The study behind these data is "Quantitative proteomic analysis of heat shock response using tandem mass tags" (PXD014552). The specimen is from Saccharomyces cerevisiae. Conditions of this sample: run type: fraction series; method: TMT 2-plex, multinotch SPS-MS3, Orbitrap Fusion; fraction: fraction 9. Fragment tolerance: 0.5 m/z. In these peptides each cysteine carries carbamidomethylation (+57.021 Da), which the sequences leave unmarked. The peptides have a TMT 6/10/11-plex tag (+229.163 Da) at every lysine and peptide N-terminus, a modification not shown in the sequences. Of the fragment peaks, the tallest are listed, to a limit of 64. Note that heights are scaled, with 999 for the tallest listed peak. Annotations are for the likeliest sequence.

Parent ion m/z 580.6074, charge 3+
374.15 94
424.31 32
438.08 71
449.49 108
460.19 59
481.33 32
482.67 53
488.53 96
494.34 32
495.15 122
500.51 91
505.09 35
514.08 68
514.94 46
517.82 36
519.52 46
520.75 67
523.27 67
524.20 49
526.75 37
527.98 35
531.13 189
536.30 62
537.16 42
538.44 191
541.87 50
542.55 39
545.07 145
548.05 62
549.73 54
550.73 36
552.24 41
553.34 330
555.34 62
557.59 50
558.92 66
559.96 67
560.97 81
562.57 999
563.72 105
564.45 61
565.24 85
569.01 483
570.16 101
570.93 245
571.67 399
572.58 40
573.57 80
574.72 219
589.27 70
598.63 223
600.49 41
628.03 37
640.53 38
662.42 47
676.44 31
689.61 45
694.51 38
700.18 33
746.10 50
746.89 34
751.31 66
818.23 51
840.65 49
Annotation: y4 460.19; b7^2+ 495.15; y5 531.13; y10^2+ 570.93; parent-18^3+ 574.72; y7 751.31
Potential peptides:
1. AANNM(ox)QNGYANNGR (confidence 0.99)
Modified residues: oxidation on M5
Monoisotopic mass: 1738.8008 Da
Precursor error: -0.3 ppm
Share of listed intensity explained: 14%
Bond coverage: 4 of 13